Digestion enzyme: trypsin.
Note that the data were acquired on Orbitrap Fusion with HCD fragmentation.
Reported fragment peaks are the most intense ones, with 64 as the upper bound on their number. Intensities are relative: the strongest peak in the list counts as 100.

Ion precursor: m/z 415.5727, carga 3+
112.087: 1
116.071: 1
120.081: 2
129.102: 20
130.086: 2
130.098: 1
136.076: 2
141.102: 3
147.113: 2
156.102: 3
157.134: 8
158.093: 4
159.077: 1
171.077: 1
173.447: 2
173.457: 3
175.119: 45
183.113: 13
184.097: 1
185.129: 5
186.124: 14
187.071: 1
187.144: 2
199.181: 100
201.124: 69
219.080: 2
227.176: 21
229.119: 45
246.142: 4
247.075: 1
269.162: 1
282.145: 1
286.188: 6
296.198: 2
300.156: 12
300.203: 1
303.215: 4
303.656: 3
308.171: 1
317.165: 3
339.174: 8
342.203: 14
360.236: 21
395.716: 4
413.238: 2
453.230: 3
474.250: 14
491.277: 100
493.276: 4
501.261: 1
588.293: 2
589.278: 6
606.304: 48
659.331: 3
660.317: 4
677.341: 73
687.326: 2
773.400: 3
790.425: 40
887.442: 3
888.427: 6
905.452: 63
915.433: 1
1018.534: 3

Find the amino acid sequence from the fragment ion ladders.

The precursor at m/z 415.5727 with charge 3+ has a neutral mass of 1243.696 Da.

Beginning at water plus a proton (19.018), read the y ions from the C-terminus:
y1 175.119: +156.101 = R
y2 303.215: +128.096 = K
y3 360.236: +57.021 = G
y4 491.277: +131.041 = M
y5 606.304: +115.027 = D
y6 677.341: +71.037 = A
y7 790.425: +113.084 = L/I
y8 905.452: +115.027 = D
y9 1018.534: +113.082 = L/I
Whole peptide (MH+) minus the last y ion: 226.17 = possibly L/I + L/I

These steps get as far as (226.17 Da)LDLADMGKR, leaving the gaps open. Leu and Ile weigh the same, so both are written L.

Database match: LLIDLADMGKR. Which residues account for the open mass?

The gap of 226.17 is LL, calculated 226.168.
Peptide mass: 1243.696 Da (calculated).

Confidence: 99%
Matched peaks:
mz,ion
112.087,imm. R-NH3
157.134,internal LA-CO
158.093,y1-NH3+
159.077,internal AD-CO
175.119,y1+
185.129,internal LA
186.124,internal GK
187.071,internal AD
199.181,a2+
201.124,internal ID-CO
219.080,internal DM-CO
227.176,b2+
229.119,internal ID
246.142,y4++
247.075,internal DM
286.188,y2-NH3+
300.156,internal DLA
303.215,y2+
303.656,y5++
317.165,internal MGK
339.174,y6++
342.203,internal LID
360.236,y3+
395.716,y7++
413.238,internal IDLA
453.230,y8++
474.250,y4-NH3+
491.277,y4+
501.261,y9-NH3++
588.293,y5-H2O+
589.278,y5-NH3+
606.304,y5+
659.331,y6-H2O+
660.317,y6-NH3+
677.341,y6+
773.400,y7-NH3+
790.425,y7+
887.442,y8-H2O+
888.427,y8-NH3+
905.452,y8+
1018.534,y9+